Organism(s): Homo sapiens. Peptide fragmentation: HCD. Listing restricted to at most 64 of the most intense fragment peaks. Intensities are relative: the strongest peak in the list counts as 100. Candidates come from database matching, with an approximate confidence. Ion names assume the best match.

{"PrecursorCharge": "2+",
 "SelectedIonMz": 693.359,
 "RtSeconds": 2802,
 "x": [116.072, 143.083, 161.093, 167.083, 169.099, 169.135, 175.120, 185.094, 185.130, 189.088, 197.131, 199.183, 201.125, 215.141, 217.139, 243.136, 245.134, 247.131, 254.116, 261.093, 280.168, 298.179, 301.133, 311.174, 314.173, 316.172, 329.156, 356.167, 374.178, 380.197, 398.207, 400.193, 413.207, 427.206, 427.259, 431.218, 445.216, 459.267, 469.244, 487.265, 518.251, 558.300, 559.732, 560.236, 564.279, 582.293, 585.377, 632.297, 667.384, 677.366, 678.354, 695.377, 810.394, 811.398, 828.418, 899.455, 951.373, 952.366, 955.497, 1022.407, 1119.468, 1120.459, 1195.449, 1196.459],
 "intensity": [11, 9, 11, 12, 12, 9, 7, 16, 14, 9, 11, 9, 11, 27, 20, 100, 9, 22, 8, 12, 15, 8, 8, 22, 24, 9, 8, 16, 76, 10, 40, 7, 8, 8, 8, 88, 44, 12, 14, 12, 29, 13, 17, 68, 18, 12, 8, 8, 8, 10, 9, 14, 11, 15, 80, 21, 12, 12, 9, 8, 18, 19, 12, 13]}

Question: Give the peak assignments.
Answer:
247.13: y2 +LD
431.22: y4 +PS
518.25: y5 +S
632.30: y6 +N
828.42: y8 +PV
899.46: y9 +A
243.14: b2 +IE
374.18: b3 +M
487.27: b4 +I
558.30: b5 +A
955.50: b9
413.21: y4-18
811.40: y8-17
356.17: b3-18
215.14: a2
459.27: a4
167.08: int SP-18
169.10: int AP
169.14: int PV-28
185.09: int SP
185.13: int IA
197.13: int PV
201.13: int SL
217.14: int MI-28
245.13: int MI
261.09: int EM
280.17: int PSL-18
298.18: int PSL
311.17: int PVN
316.17: int MIA
398.21: int PVNS
445.22: int EMIA
582.29: int PVNSPS

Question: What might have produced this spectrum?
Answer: IEMIAPVNSPSLD (confidence 0.99)

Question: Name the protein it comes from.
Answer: Protein Aster-B (GRAMD1B, Q3KR37), residues 329 to 341.